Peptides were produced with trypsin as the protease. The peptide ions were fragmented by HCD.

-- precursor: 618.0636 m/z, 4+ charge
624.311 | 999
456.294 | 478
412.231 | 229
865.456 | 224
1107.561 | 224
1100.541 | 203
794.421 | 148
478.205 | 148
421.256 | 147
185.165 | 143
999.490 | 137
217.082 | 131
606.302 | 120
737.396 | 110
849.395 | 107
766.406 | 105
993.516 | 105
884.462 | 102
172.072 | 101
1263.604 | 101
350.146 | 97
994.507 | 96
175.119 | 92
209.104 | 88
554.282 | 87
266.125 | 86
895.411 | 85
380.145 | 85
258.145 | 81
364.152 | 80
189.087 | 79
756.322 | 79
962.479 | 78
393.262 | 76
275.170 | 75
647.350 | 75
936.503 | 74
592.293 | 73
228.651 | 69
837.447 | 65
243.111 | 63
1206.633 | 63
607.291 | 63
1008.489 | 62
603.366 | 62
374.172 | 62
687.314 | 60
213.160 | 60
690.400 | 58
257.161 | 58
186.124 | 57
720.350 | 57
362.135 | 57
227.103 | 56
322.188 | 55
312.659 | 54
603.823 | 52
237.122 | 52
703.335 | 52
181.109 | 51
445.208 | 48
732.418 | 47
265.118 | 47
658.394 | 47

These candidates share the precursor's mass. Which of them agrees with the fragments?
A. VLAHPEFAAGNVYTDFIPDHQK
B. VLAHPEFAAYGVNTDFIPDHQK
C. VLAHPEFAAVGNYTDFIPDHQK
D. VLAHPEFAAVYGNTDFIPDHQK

A = VLAHPEFAAGNVYTDFIPDHQK.

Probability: 0.99
Annotation:
m/z 172.072: GN internal
m/z 181.109: AH-CO internal
m/z 185.165: a2
m/z 209.104: AH internal
m/z 213.160: b2
m/z 227.103: PE internal
m/z 237.122: YT-CO internal
m/z 243.111: AGN internal
m/z 257.161: y2-H2O
m/z 258.145: y2-NH3
m/z 265.118: YT internal
m/z 266.125: HQ internal
m/z 275.170: y2
m/z 312.659: y5++
m/z 322.188: LAH internal
m/z 350.146: PDH internal
m/z 362.135: YTD-H2O internal
m/z 364.152: TDF internal
m/z 374.172: PEF internal
m/z 380.145: YTD internal
m/z 393.262: a4
m/z 412.231: y3
m/z 421.256: b4
m/z 445.208: PEFA internal
m/z 478.205: PDHQ internal
m/z 554.282: b11++
m/z 603.823: b12++
m/z 606.302: y5-H2O
m/z 607.291: y5-NH3
m/z 624.311: y5
m/z 647.350: b6
m/z 737.396: y6
m/z 794.421: b7
m/z 865.456: b8
m/z 884.462: y7
m/z 936.503: b9
m/z 993.516: b10
m/z 999.490: y8
m/z 1100.541: y9
m/z 1107.561: b11
m/z 1206.633: b12
m/z 1263.604: y10
Probable co-eluting peptide: SEITFNAQLEQSTEQK [z=3] - b2 217.082, y5 592.293, y6 720.350, y7 849.395, y8 962.479